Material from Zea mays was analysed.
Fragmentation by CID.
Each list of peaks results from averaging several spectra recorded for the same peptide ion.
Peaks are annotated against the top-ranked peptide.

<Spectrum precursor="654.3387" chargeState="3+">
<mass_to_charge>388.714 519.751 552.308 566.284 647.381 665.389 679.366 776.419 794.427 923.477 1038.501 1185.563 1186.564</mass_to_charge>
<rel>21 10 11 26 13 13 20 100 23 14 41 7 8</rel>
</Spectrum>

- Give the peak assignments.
  566.28 = y5, 679.37 = y6, 776.42 = y7, 388.71 = y7²⁺, 552.31 = b5, 665.39 = b6, 794.43 = b7, 923.48 = b8, 1038.50 = b9, 519.75 = b9²⁺, 1185.56 = b10, 647.38 = b6-H2O, 1186.56 = b10+i

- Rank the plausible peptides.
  {"IHTISLEEDFPLFSNAK": "99%"}

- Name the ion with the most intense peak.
  m/z: 776.419 | Ion: y7 | Description: the last 7 residues (PLFSNAK), charge 1+

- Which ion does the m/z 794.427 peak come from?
  Ion: b7. m/z: 794.427. Corresponds to the first 7 residues (IHTISLE), charge 1+.